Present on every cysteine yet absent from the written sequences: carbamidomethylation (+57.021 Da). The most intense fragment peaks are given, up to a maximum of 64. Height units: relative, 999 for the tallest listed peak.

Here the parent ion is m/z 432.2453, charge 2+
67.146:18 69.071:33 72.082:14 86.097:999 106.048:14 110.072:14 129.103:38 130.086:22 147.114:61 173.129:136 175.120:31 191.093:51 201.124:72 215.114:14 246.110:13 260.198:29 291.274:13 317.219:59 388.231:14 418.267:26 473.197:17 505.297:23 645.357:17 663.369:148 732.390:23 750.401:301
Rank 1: ISGTSTGLK [secure, 99%]
Mods: none
Formula: C36H66N10O14
Monoisotopic mass: 862.4760 Da
Share of listed intensity explained: 89%
Backbone bonds with an ion: 7 of 8
Protein: Uncharacterized protein (SRIMR7_17655, A0ABY3Z396)
Residues: 64-72
Taxon: Streptomyces rimosus
Neutral mass: 862.476 Da
Order taken from the database: G3-T4
Ion assignments: [(86.10, "immonium L/I"), (750.40, "y8"), (663.37, "y7"), (173.13, "a2"), (201.12, "b2"), (147.11, "y1"), (317.22, "y3"), (129.10, "y1-H2O"), (260.20, "y2"), (418.27, "y4"), (732.39, "y8-H2O"), (505.30, "y5"), (130.09, "y1-NH3"), (645.36, "y7-H2O"), (246.11, "internal-SGT")]

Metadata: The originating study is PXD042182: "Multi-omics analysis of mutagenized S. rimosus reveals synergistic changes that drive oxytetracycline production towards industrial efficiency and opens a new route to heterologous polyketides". Sample from Streptomyces rimosus subsp. rimosus. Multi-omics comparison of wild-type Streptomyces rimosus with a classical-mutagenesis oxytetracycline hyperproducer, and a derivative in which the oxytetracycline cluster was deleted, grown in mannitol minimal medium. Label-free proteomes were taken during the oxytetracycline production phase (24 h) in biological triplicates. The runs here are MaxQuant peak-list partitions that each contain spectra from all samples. Conditions of this sample: material: cells. Digestion was done with trypsin. Source instrument: Q Exactive HF. Charge deconvolution was applied to those fragments whose charge was readable.